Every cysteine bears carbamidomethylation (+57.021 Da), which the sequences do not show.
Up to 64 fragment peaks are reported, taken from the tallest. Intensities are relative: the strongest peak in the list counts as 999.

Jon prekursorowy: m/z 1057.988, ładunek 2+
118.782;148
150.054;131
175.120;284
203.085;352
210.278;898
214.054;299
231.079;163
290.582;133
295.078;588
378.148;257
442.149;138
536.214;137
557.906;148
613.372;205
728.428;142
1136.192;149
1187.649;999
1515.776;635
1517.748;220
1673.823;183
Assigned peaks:
mz,ion
175.12,y1
231.08,b2-CH4SO
295.08,b2
378.15,b3-CH4SO
442.15,b3
613.37,y5
1187.65,y10
1515.78,y13
1673.82,y15
Putative peptide: M(ox)M(ox)FGTPCAPYTVNPVLER
Probability: 90%
Modifications: oxidation on M1 and oxidation on M2 | Chemical formula: C92H143N23O28S3 | Bond coverage: 6 of 17 | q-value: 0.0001 | From protein: Citrate synthase (cisY, Q0K8G2) | Position in protein: 205-222 | Precursor neutral mass: 2113.961 Da | Residues the ladder does not order: G4-T5, P6-A8, P9-N13, P14-E17

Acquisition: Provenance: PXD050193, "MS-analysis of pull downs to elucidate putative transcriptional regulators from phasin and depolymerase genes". Taxon: Cupriavidus necator H16. Sample details: strain: Re2058/pCB113 (derived from H16); material: promoter pull-down eluate from crude protein extract; medium: mineral salts medium with canola oil and urea; treatment: promoter DNA pull-down. The digest was prepared with trypsin. The experiment used Q Exactive HF as its mass spectrometer. Peaks come from MaxQuant's processed lists, in which most multiply charged fragments are given as 1+.